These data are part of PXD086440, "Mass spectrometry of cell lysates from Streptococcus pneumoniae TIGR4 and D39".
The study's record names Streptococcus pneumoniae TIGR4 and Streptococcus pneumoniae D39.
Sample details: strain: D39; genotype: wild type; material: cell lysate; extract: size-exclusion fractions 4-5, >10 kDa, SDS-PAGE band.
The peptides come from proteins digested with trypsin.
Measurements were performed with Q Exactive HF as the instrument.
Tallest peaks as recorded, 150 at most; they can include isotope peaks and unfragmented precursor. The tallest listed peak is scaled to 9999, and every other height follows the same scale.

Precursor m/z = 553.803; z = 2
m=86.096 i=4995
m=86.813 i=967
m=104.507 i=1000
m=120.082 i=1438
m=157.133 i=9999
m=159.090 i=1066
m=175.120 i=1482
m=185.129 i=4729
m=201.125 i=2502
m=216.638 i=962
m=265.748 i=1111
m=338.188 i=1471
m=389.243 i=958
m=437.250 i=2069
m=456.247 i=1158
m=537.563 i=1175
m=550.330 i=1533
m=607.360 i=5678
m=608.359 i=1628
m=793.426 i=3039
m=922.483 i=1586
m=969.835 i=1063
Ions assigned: imm. L/I = 86.096 | a2 = 157.133 | imm. W = 159.090 | y1 = 175.120 | b2 = 185.129 | y2 = 338.188 | y3 = 437.250 | y4 = 550.330 | y5 = 607.360 | y5 iso1 = 608.359 | y6 = 793.426 | y7 = 922.483
Candidate peptides:
* ALEWGLVYR | 0.99
Chemical formula: C53H79N13O13
Theoretical neutral mass: 1105.5920 Da
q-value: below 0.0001
Source protein: Trans-2-decenoyl-[acyl-carrier-protein] isomerase (fabM, Q8DR19)
Position in protein: 174-182
Organism: Streptococcus pneumoniae
Observed mass: 1105.591 Da
Order not shown by the fragments: A1-L2